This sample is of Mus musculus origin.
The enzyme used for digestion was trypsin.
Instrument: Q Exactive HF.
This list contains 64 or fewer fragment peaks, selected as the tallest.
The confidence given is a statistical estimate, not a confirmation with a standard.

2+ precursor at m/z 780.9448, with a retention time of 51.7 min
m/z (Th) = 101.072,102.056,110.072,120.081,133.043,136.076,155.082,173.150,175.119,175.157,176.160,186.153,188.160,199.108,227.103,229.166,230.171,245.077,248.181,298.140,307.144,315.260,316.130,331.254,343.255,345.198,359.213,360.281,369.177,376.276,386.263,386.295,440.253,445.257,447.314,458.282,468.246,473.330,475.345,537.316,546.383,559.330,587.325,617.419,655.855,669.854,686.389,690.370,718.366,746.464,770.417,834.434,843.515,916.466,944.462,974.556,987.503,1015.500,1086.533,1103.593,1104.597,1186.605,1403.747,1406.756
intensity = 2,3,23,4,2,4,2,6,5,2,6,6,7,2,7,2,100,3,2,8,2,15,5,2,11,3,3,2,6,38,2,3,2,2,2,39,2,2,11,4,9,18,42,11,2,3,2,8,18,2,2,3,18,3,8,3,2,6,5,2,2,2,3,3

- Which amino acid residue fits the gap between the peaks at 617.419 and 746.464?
  The gap comes to 129.045. The residue that fits is glutamate (E), residue mass 129.043.

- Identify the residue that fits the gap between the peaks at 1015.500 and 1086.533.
  For a gap of 71.033, the match is alanine (A), with residue mass 71.037.

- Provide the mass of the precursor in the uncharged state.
  1559.875 Da [(m/z − 1.00728) × 2].

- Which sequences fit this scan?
  - [+229.1629]-IDEMPEAAVK[+229.1629] (99%)

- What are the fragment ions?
  tag ion at 230.171, b3 at 587.325, b2 at 458.282, y1 at 376.276, b4 at 718.366, a3 at 559.330, y6 at 843.515, a1 at 315.260, y2 at 475.345, b1 at 343.255, y4 at 617.419, y3 at 546.383, b6 at 944.462, int PEA at 298.140, a4 at 690.370, int PE at 227.103, int PEAA at 369.177, b7 at 1015.500, b8 at 1086.533, a6 at 916.466, immonium E at 102.056, int DE at 245.077, y7 at 974.556, int PEAAV at 468.246, int PE-CO at 199.108, y5 at 746.464, a7 at 987.503, y8 iso1 at 1104.597, y8 at 1103.593

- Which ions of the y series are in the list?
  y1, y2, y3, y4, y5, y6, y7 and y8.

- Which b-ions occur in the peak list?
  b1, b2, b3, b4, b6, b7 and b8.

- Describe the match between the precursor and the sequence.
  Calc. m/z 780.9390, error +7.4 ppm.

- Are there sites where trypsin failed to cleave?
  None present.